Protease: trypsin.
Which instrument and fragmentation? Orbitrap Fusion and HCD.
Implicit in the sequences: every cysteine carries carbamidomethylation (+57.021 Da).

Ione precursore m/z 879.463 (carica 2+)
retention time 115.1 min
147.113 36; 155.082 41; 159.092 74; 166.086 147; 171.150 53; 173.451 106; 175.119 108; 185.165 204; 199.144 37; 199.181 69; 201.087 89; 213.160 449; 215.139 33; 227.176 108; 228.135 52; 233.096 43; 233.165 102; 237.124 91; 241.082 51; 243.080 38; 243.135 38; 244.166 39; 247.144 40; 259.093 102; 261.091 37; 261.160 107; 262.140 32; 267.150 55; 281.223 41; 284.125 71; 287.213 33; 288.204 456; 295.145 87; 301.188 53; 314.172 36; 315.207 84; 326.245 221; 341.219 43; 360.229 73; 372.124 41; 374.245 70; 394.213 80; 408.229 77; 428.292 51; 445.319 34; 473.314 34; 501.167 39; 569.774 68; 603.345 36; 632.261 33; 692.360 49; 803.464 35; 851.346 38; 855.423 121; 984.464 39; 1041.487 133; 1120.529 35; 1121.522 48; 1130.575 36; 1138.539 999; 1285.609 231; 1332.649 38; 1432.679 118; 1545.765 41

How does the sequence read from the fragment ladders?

Precursor record: m/z 879.463 | charge 2+ | neutral mass 1756.911 Da.

y-ion ladder, read starting at the C-terminus, from H2O plus a proton (19.018):
y1 175.119: +156.101 = R
y2 288.204: +113.085 = L/I
y? 692.360: +404.156 = a stretch that the mass alone does not identify
y? 855.423: +163.063 = Y
y? 984.464: +129.041 = E
y? 1041.487: +57.023 = G
y? 1138.539: +97.052 = P
y? 1285.609: +147.070 = F
y? 1432.679: +147.070 = F
y? 1545.765: +113.086 = L/I
MH+ - last y ion: 212.15 = possibly L/I + V

b ladder (N-terminus first), start = proton (1.007):
b2 213.160: +212.153 = possibly L/I + V
b3 326.245: +113.085 = L/I
b4 473.314: +147.069 = F

From these steps alone: <212.153>LFFPGEY<404.156>LR. Each L may be isoleucine.

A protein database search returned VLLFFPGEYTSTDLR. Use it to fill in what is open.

212.153: VL, 212.152 by calculation
404.156: TSTD, 404.154 by calculation
Calculated mass 1756.904 Da; observed 1756.911 Da.

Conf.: very strong
Ions assigned: 175.119 [y1]; 288.204 [y2]; 692.360 [y6]; 855.423 [y7]; 984.464 [y8]; 1041.487 [y9]; 1138.539 [y10]; 569.774 [y10(2+)]; 1285.609 [y11]; 1432.679 [y12]; 1545.765 [y13]; 213.160 [b2]; 326.245 [b3]; 473.314 [b4]; 1120.529 [y10-18]; 1121.522 [y10-17]; 185.165 [a2]; 445.319 [a4]; 155.082 [int PG]; 199.181 [int LL-28]; 227.176 [int LL]; 233.165 [int LF-28]; 261.160 [int LF]; 267.150 [int FF-28]; 284.125 [int PGE]; 295.145 [int FF]; 374.245 [int LLF]; 408.229 [int LFF]